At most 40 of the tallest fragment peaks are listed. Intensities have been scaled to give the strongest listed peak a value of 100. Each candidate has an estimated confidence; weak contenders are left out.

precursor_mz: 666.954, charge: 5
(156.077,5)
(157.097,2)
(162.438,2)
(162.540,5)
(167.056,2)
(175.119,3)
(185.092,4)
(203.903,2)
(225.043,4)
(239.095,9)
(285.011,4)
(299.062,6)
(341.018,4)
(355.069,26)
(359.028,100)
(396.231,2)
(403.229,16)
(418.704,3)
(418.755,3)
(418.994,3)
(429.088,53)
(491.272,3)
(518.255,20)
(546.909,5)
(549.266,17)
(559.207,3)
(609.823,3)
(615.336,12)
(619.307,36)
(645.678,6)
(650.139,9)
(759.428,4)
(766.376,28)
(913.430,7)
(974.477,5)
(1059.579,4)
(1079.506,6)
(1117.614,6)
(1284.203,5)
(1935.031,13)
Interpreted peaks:
- 175.119: y1
- 403.229: y3
- 518.255: y4
- 619.307: y5
- 766.376: y6
- 913.430: y7
- 549.266: y9 2+
- 1935.031: b17
- 645.678: b17 3+
- 1117.614: b20 2+
- 1079.506: y9-H2O
- 1059.579: b19-NH3 2+
Peptide: LKETSEHALKKPVVDC(cam)VISVPSFFTDVER [0.90]
Modified residues: carbamidomethylation on C16
Formula: C149H240N38O46S
Calculated mass: 3329.7330 Da
Explained intensity: 36%
Bonds covered: 8 of 28
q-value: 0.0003
Residues the ladder does not order: L1-V17, I18-V20, P21-S22, V27-E28

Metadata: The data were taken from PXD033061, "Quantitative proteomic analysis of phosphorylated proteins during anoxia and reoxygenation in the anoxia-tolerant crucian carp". Organism: Carassius carassius. The study asks how protein phosphorylation in the brain and liver of the anoxia-tolerant crucian carp changes during anoxia and reoxygenation. Fish were kept 5 days in normoxia, 5 days in anoxia, or 5 days in anoxia followed by 1 day of reoxygenation, and phosphopeptides were quantified label-free. This deposit holds only brain runs. Sample details: material: brain; extract: phosphopeptides (TiO2 enrichment). Proteolysis was carried out with trypsin. Instrument of acquisition: Q Exactive.